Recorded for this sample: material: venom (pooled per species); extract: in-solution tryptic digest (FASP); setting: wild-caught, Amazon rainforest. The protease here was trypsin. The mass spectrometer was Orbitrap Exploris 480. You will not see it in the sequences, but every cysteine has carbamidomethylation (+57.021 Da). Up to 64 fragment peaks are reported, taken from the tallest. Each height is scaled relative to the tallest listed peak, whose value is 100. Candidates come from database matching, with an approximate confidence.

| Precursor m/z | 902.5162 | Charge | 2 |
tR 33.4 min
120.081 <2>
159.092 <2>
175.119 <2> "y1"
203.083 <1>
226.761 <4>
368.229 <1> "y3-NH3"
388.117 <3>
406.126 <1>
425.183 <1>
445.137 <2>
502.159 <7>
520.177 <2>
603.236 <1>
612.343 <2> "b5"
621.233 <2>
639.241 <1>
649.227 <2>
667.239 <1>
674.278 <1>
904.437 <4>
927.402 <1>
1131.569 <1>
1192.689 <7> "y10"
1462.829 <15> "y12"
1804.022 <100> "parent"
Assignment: LIDNRPPCILNIPLR
Conf.: 60%
Could also be: another sequence or form (40%)